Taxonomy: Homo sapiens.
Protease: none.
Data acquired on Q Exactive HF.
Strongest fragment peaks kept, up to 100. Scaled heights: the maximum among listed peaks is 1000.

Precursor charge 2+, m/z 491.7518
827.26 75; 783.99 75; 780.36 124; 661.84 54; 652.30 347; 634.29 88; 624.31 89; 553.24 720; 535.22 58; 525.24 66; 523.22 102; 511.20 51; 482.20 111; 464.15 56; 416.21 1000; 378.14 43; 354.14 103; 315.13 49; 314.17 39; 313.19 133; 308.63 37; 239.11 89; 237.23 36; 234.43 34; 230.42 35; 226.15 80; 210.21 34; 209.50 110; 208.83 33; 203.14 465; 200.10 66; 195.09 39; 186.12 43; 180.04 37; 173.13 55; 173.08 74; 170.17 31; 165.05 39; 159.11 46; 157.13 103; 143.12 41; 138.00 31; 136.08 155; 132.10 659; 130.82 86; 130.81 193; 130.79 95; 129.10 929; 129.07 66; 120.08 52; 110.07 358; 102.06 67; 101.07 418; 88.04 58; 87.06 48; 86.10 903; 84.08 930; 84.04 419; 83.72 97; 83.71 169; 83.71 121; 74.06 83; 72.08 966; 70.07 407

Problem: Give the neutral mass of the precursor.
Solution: 981.489 Da; that is (m/z − 1.00728) times 2.

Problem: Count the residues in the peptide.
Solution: Length: 9 residues.

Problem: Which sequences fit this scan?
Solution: THDQAVQAL
Chance of being right: 99%
Could also be: none close

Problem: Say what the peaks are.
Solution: 132.10: y1 | 203.14: y2 | 239.11: b2 | 354.14: b3 | 482.20: b4 | 553.24: b5 | 652.30: b6 | 780.36: b7 | 313.19: y3-H2O | 314.17: y3-NH3 | 535.22: b5-H2O | 634.29: b6-H2O | 74.06: a1 | 525.24: a5 | 624.31: a6 | 200.10: int QA | 315.13: int DQA | 72.08: imm. V | 84.04: imm. Q-NH3 | 86.10: imm. L/I | 88.04: imm. D | 101.07: imm. Q | 110.07: imm. H

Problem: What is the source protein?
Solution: Beta-2-syntrophin (SNTB2, Q13425), residues 175 to 183.

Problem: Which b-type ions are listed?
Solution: b2, b3, b4, b5, b6 and b7.

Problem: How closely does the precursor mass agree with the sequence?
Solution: +1.1 ppm, based on a calculated m/z of 491.7513.